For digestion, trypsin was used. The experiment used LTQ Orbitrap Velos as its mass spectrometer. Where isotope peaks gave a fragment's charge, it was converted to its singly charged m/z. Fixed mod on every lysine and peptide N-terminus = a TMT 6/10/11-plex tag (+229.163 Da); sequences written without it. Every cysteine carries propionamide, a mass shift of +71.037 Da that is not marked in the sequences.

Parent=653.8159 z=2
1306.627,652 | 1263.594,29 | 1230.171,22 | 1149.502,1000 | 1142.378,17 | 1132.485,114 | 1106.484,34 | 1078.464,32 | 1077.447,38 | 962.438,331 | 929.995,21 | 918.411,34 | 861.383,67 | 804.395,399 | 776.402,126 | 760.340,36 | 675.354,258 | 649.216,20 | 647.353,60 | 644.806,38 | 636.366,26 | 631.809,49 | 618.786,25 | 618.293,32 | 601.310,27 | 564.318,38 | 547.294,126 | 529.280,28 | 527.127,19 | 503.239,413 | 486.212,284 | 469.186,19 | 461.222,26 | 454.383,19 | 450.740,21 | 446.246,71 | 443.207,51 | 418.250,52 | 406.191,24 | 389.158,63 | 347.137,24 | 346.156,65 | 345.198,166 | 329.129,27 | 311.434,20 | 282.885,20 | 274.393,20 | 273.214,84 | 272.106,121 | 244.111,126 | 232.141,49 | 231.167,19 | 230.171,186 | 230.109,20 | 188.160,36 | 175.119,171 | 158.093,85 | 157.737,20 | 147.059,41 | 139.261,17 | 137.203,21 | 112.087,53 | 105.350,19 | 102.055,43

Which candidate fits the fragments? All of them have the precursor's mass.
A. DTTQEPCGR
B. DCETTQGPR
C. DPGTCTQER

Choice A, DTTQEPCGR.

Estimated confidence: 99%
Ions assigned: E immonium at 102.055, R-NH3 immonium at 112.087, y1-NH3 at 158.093, y1 at 175.119, intact tag at 230.171, y2 at 232.141, int(PC-CO) at 244.111, int(PC) at 272.106, int(PCG) at 329.129, b1 at 345.198, y3-NH3 at 389.158, y3 at 406.191, a2 at 418.250, b2 at 446.246, y4-NH3 at 486.212, y4 at 503.239, b3-H2O at 529.280, b3 at 547.294, b4 at 675.354, y6 at 760.340, a5 at 776.402, b5 at 804.395, y7 at 861.383, y8 at 962.438, precursor at 1306.627